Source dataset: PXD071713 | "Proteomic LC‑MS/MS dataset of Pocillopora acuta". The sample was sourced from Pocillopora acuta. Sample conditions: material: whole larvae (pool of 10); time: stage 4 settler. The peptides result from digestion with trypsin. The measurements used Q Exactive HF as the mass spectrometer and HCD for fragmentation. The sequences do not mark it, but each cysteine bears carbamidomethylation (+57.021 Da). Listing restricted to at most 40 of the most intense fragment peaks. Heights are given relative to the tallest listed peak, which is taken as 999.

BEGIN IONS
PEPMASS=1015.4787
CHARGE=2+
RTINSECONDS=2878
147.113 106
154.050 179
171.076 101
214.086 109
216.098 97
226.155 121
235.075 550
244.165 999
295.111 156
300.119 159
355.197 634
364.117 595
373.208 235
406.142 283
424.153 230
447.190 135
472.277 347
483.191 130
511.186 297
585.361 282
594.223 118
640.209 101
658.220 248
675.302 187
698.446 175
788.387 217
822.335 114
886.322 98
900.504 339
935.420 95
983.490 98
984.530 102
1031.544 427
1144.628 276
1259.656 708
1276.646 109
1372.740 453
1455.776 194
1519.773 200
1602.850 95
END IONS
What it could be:
* SM[+15.9949]EFM[+15.9949]IDLMSDIIVEPK - 0.99
Mods: oxidation on M2 and oxidation on M5 | Error: -1.4 ppm | Matched intensity: 88% | Cleavages seen: 14 of 16 | From protein: Choloylglycine hydrolase/NAAA C-terminal domain-containing protein (PMEA_00025238, A0AAU9XLW7) | Position in protein: 37-53 | Order not fixed by the main ion series: S1-M2, S10-D11
Assignments: {"y1": 147.113, "b2-CH4SO": 171.076, "y2-H2O": 226.155, "b2": 235.075, "y2": 244.165, "int FM[+15.9949]": 295.111, "b3-CH4SO": 300.119, "y3-H2O": 355.197, "b3": 364.117, "y3": 373.208, "int M[+15.9949]EF-H2O": 406.142, "int M[+15.9949]EF": 424.153, "b4-CH4SO": 447.190, "y4": 472.277, "a4": 483.191, "b4": 511.186, "y5": 585.361, "b5-CH4SO": 594.223, "b5-H2O": 640.209, "b5": 658.220, "y6": 698.446, "b7-CH4SO": 822.335, "y8": 900.504, "b8-CH4SO": 935.420, "y9": 1031.544, "y10": 1144.628, "y11": 1259.656, "y12": 1372.740, "y13-CH4SO": 1455.776, "y13": 1519.773, "y14-CH4SO": 1602.850}